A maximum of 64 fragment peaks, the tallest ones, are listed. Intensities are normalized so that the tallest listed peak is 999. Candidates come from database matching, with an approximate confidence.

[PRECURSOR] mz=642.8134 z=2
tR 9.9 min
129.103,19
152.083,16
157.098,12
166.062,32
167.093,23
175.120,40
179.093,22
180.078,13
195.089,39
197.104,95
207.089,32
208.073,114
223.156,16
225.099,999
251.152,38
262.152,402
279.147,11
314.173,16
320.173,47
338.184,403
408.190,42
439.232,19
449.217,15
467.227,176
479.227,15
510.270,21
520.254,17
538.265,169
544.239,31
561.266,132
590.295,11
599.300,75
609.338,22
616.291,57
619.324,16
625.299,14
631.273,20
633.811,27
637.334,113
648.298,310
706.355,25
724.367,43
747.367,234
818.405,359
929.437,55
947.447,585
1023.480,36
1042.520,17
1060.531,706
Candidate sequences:
  SHLEAVSPSDSR, 99%
PTMs: none
Monoisotopic mass: 1283.6106 Da
Explained intensity: 93%
Species: Homo sapiens
Residues the ladder does not order: P8-D10
Interpreted peaks: {"175.120": "y1", "262.152": "y2", "561.266": "y5", "648.298": "y6", "747.367": "y7", "818.405": "y8", "947.447": "y9", "1060.531": "y10", "599.300": "y11²⁺", "225.099": "b2", "338.184": "b3", "467.227": "b4", "538.265": "b5", "637.334": "b6", "724.367": "b7", "1023.480": "b10", "544.239": "y5-NH3", "631.273": "y6-NH3", "929.437": "y9-H2O", "1042.520": "y10-H2O", "590.295": "y11-H2O²⁺", "207.089": "b2-H2O", "320.173": "b3-H2O", "449.217": "b4-H2O", "520.254": "b5-H2O", "619.324": "b6-H2O", "706.355": "b7-H2O", "197.104": "a2", "439.232": "a4", "510.270": "a5", "609.338": "a6", "633.811": "parent-H2O²⁺", "223.156": "int(HL-CO)", "251.152": "int(HL)", "314.173": "int(LEA)"}

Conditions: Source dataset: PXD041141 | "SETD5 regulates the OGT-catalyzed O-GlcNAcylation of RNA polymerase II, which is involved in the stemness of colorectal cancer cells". The sample was taken from Homo sapiens. The sample: strain: HEK293T; material: cells, anti-FLAG immunoprecipitate (SETD5 gel band); genotype: Flag-SETD5 and OGT overexpression; treatment: Thiamet-G (OGA inhibitor); extract: anti-FLAG immunoprecipitation, in-gel tryptic digest. Digestion: trypsin. Instrument: Orbitrap Fusion Lumos (fragmentation by HCD).